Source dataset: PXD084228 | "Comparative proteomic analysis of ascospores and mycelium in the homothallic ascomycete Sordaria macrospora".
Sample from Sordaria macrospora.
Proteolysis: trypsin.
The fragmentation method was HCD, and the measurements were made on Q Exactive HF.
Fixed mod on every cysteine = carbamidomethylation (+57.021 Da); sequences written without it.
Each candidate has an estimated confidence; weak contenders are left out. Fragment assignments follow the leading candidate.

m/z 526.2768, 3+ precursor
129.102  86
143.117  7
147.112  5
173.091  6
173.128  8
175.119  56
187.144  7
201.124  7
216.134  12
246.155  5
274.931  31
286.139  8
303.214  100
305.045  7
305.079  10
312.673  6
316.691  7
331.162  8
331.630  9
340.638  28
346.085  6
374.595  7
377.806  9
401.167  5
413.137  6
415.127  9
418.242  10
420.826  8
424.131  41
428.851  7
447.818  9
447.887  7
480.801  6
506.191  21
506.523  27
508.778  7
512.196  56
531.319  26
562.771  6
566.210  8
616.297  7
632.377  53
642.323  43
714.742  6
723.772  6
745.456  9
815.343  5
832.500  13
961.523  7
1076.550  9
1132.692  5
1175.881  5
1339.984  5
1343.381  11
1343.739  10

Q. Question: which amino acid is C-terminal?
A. Arginine, symbol R.

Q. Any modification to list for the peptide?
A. None.

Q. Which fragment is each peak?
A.
y1+ +R	175.119
y2+ +K	303.214
y3+ +D	418.242
y4+ +L	531.319
y5+ +T	632.377
y5++	316.691
y6+ +L	745.456
y7+ +S	832.500
y8+ +E	961.523
y9+ +D	1076.550
b2+ +SK	216.134
b3+ +D	331.162
b6+ +GID	616.297
b8-NH3+	815.343
int(DGI)	286.139
int(DGID)	401.167

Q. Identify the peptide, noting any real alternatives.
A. SKDGIDESLTLDKR (prob. 0.99)

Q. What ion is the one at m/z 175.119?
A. m/z 175.119, ion y1+, the last residue (R), charge 1+.